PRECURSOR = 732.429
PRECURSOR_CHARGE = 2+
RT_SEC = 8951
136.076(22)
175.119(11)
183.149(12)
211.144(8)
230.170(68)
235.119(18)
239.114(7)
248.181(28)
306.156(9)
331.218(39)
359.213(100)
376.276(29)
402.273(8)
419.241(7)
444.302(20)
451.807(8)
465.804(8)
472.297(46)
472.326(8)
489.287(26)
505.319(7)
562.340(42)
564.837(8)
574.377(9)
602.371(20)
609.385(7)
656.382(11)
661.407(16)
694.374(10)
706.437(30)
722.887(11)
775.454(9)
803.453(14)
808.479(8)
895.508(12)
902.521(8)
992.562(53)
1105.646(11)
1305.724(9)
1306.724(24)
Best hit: (tmt)-ELPSFVGEK(tmt)
Chance of being right: 99%
Close rivals: none
Modified residues: a TMT 6/10/11-plex tag on the N-terminus and a TMT 6/10/11-plex tag on K9 | Cleavages seen: 8 of 8 | From protein: Protein S100-A2 (S100A2, P29034) | Residues: 42-50 | Taxon: Homo sapiens | Precursor neutral mass: 1462.843 Da
What each peak is: internal LP-CO (183.149), internal LP (211.144), tag ion (230.170), a1 (331.218), b1 (359.213), y1 (376.276), a2 (444.302), b2 (472.297), y2 (505.319), y3 (562.340), b4 (656.382), y4 (661.407), a5 (775.454), b5 (803.453), y5 (808.479), y6 (895.508), b6 (902.521), y7 (992.562), y8 (1105.646)

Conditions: The sample under study is from Homo sapiens. The sample was digested using trypsin. Peptides were fragmented with HCD and the spectra were recorded on Q Exactive.